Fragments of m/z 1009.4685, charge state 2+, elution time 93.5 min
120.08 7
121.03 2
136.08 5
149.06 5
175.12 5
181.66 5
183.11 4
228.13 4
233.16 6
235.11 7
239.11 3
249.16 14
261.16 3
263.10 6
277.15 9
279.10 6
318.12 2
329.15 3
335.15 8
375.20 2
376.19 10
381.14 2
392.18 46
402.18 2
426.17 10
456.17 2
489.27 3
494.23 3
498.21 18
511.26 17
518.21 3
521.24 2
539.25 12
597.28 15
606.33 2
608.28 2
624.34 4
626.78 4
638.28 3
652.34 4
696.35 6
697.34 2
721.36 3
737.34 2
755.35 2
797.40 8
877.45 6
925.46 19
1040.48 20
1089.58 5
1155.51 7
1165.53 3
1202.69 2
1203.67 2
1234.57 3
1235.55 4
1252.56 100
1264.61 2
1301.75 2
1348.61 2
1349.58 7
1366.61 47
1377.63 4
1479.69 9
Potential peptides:
1. LYDFINPDDQTVVYC[Carbamidomethyl]R (99%)
Mass error: -1.3 ppm | Backbone bonds with an ion: 14 of 15 | Source protein: Putative thiosulfate sulfurtransferase SseA (sseA, P9WHF7) | Location: 231-246 | Organism: Mycobacterium tuberculosis | Observed mass: 2016.922 Da
Matched peaks:
120.08 7 imm. F
121.03 2 ?
136.08 5 imm. Y
149.06 5 ?
175.12 5 y1
181.66 5 ?
183.11 4 ?
228.13 4 int IN
233.16 6 int FI-CO
235.11 7 int DF-CO
239.11 3 ?
249.16 14 a2
261.16 3 int FI
263.10 6 int DF
277.15 9 b2
279.10 6 int YD
318.12 2 y2-NH3
329.15 3 ?
335.15 8 y2
375.20 2 int FIN
376.19 10 int DFI
381.14 2 ?
392.18 46 b3
402.18 2 ?
426.17 10 int YDF
456.17 2 int PDDQ
489.27 3 ?
494.23 3 ?
498.21 18 y3
511.26 17 a4
518.21 3 ?
521.24 2 b4-H2O
539.25 12 b4
597.28 15 y4
606.33 2 ?
608.28 2 ?
624.34 4 a5
626.78 4 y10 2+
638.28 3 ?
652.34 4 b5
696.35 6 y5
697.34 2 ?
721.36 3 ?
737.34 2 ?
755.35 2 ?
797.40 8 y6
877.45 6 ?
925.46 19 y7
1040.48 20 y8
1089.58 5 ?
1155.51 7 y9
1165.53 3 ?
1202.69 2 ?
1203.67 2 ?
1234.57 3 ?
1235.55 4 ?
1252.56 100 y10
1264.61 2 ?
1301.75 2 ?
1348.61 2 y11-H2O
1349.58 7 y11-NH3
1366.61 47 y11
1377.63 4 ?
1479.69 9 y12

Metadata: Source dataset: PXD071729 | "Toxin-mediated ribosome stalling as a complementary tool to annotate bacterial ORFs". Sample source (organism): Mycobacterium tuberculosis H37Rv. Proteolytic enzyme: trypsin. Instrument | Orbitrap Eclipse.